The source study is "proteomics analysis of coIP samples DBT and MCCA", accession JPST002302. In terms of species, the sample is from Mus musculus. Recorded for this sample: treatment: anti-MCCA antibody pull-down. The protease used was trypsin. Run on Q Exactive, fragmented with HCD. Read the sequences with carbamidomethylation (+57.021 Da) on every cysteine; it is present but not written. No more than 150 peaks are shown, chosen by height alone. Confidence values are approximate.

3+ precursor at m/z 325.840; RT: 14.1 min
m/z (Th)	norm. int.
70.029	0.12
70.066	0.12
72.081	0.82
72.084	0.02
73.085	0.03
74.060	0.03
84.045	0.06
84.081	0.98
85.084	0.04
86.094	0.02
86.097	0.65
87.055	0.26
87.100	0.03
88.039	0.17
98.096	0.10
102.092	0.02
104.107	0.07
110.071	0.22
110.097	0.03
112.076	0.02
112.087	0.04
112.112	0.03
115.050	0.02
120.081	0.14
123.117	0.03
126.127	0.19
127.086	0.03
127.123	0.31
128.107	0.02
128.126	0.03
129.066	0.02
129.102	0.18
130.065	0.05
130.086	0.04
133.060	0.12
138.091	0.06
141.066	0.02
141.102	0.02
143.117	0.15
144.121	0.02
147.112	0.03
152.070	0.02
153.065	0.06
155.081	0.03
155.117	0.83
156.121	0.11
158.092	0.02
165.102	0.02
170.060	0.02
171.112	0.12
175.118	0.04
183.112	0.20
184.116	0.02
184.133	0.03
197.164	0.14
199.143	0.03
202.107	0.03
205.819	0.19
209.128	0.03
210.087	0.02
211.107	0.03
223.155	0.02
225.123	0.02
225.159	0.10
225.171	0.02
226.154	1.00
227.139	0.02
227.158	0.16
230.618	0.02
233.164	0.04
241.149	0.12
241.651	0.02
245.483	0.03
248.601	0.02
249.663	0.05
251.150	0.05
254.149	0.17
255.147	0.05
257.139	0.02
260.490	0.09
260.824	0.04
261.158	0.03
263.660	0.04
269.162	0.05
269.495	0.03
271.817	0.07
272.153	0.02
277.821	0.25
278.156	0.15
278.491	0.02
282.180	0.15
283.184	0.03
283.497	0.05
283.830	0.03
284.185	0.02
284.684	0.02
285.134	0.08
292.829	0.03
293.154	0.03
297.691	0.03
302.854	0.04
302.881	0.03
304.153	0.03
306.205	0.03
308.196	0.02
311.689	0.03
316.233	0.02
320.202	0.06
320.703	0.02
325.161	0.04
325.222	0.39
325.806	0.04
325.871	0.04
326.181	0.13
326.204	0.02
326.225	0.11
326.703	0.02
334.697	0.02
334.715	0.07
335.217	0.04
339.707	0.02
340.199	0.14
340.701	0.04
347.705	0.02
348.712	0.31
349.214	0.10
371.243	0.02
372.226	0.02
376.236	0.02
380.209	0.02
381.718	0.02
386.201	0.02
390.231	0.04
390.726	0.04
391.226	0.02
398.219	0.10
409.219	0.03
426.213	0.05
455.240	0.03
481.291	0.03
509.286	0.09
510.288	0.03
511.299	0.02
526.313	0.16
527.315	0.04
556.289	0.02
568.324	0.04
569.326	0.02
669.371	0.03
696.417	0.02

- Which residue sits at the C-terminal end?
  The residue is asparagine (N).

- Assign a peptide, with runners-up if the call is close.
  1. KLFHLGM[Oxidation]N - 90%

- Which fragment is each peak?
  {"133.060": "y1", "526.313": "b4", "263.660": "b4++", "320.202": "b5++", "696.417": "b6", "348.712": "b6++", "115.050": "y1-H2O", "386.201": "y4-CH4SO", "225.159": "b2-NH3", "371.243": "b3-H2O", "372.226": "b3-NH3", "509.286": "b4-NH3", "255.147": "b4-NH3++", "311.689": "b5-NH3++", "339.707": "b6-H2O++", "340.199": "b6-NH3++", "84.081": "immonium K-NH3", "86.097": "immonium L/I", "87.055": "immonium N", "110.071": "immonium H", "120.081": "immonium F", "85.084": "immonium K-NH3 isotope", "87.100": "immonium L/I isotope", "320.703": "b5++ isotope", "340.701": "b6-NH3++ isotope", "349.214": "b6++ isotope", "510.288": "b4-NH3 isotope", "527.315": "b4 isotope"}

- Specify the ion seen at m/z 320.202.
  Ion b5++ is the peak at m/z 320.202: the first 5 residues (KLFHL), charge 2+.

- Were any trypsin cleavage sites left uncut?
  Count: 1. Location: after K1.

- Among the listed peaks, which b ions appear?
  b4, b5 and b6.

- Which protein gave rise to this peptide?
  Sulfide:quinone oxidoreductase, mitochondrial (Sqor, Q9R112), residues 443 to 450.